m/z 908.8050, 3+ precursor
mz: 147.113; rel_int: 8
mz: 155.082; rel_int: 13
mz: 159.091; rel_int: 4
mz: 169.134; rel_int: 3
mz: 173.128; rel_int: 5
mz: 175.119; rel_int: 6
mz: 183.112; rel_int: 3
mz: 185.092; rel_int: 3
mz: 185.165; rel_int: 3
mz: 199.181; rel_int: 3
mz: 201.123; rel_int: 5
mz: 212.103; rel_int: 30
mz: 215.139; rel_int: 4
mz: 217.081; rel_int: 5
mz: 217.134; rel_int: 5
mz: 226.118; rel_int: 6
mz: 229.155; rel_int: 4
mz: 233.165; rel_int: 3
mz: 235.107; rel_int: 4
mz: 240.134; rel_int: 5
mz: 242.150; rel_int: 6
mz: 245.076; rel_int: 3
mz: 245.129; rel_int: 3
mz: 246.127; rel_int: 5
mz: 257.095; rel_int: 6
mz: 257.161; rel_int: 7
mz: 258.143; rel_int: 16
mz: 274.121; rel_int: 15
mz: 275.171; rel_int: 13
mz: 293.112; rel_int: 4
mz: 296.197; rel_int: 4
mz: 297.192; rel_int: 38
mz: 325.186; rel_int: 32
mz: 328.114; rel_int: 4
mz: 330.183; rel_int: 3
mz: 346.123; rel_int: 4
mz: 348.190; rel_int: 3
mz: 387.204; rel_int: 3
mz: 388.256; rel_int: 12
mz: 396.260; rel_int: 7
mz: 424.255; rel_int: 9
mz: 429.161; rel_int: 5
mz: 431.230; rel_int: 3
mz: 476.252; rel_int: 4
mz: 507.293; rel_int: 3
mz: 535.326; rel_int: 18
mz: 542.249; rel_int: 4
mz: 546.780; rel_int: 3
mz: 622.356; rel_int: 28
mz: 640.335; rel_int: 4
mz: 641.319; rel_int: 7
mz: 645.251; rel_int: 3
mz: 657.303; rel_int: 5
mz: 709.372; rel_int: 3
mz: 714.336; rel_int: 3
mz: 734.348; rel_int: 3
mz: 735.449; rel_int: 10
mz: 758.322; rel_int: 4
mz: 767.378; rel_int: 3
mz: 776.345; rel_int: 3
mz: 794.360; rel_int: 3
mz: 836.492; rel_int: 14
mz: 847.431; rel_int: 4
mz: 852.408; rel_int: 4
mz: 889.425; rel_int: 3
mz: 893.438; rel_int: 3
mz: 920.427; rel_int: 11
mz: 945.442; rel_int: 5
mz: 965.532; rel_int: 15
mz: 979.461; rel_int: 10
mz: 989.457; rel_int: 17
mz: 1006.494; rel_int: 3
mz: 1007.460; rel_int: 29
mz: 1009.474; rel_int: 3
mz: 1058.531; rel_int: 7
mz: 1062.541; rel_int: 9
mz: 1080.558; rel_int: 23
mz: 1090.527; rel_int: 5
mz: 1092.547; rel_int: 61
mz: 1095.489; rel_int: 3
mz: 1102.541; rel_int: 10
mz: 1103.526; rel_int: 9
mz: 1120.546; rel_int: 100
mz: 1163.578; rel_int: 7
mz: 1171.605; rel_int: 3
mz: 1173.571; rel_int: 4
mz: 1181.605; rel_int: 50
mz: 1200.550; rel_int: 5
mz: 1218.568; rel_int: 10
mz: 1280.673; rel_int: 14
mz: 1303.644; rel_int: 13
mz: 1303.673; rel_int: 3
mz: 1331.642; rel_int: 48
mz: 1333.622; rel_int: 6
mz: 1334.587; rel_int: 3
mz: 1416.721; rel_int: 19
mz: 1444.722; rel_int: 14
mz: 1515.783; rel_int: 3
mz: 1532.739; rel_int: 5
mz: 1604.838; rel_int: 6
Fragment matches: 147.113 y1 | 155.082 int. PG | 173.128 int. SL-CO | 183.112 int. SL-H2O | 201.123 int. SL | 212.103 int. PGG | 215.139 int. TL | 217.081 int. TD | 235.107 int. SF | 242.150 int. IQ | 245.076 int. DE | 246.127 a2 | 257.161 y2-H2O | 258.143 y2-NH3 | 274.121 b2 | 275.171 y2 | 325.186 int. LPGG | 328.114 int. TDE-H2O | 330.183 int. LSF-H2O | 346.123 int. TDE | 348.190 int. LSF | 387.204 b3 | 388.256 y3 | 424.255 int. PGGIV | 476.252 int. SFIQ | 535.326 y4 | 622.356 y5 | 735.449 y6 | 836.492 y7 | 920.427 b7 | 965.532 y8 | 979.461 a8 | 989.457 b8-H2O | 1007.460 b8 | 1062.541 y9-H2O | 1080.558 y9 | 1092.547 a9 | 1102.541 b9-H2O | 1103.526 b9-NH3 | 1120.546 b9 | 1181.605 y10 | 1280.673 y11 | 1303.644 a12 | 1331.642 b12 | 1416.721 a13 | 1444.722 b13 | 1604.838 y15
Best candidate: LC[Carbamidomethyl]IFDRDSLPGGIVTDETLSFIQK
Assignment confidence: near certain, 99%
Mods: carbamidomethylation on C2
Formula: C121H194N30O39S
Calculated monoisotopic mass: 2723.3840 Da
Error: +3.4 ppm
Protein: Interleukin-1 receptor accessory protein (Il1rap, A0A8C2MDL4)
Order not fixed by the main ion series: L1-C2, F4-D7, P10-G12

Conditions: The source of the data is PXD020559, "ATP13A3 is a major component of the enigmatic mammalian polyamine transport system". The sample comes from Cricetulus griseus. Experimental condition: strain: CHO cells; material: cells; extract: membrane fraction. Digestion protease: trypsin. Data acquired on Q Exactive HF. Peaks come from MaxQuant's processed lists, in which most multiply charged fragments are given as 1+.